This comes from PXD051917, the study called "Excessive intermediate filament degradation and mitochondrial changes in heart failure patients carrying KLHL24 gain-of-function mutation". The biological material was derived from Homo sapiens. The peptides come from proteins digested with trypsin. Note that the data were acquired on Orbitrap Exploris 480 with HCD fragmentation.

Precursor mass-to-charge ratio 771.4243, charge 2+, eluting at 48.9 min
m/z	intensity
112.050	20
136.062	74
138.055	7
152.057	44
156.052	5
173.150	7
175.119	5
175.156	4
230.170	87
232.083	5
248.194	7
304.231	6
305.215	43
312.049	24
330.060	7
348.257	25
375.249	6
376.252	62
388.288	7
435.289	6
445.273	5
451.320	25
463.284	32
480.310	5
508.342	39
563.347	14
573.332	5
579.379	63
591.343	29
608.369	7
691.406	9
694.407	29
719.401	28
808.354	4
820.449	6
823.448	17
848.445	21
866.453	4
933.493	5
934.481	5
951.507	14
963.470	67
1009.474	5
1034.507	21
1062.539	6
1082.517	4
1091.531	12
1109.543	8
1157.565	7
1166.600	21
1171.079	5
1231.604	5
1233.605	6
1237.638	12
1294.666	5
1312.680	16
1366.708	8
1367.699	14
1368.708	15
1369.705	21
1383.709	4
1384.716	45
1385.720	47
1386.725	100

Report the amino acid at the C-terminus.
The residue is lysine (K).

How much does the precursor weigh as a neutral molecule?
The value is 1540.834 Da, the product of (m/z − 1.00728) and 2.

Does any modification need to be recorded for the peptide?
Yes, this peptide carries a TMTpro tag on the N-terminus and a TMTpro tag on K9.

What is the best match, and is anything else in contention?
{"(+304.21)-ASQQEDAGK(+304.21)": "99%"}

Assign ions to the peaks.
451.320 y1 +K(+304.21); 508.342 y2 +G; 579.379 y3 +A; 694.407 y4 +D; 823.448 y5 +E; 951.507 y6 +Q; 1166.600 y8 +SQ; 376.252 b1 +(+304.21)-A; 463.284 b2 +S; 591.343 b3 +Q; 719.401 b4 +Q; 848.445 b5 +E; 963.470 b6 +D; 1034.507 b7 +A; 1091.531 b8 +G; 933.493 y6-H2O; 934.481 y6-NH3; 1062.539 y7-NH3; 445.273 b2-H2O; 573.332 b3-H2O; 348.257 a1; 435.289 a2; 563.347 a3; 691.406 a4; 820.449 a5; 305.215 whole tag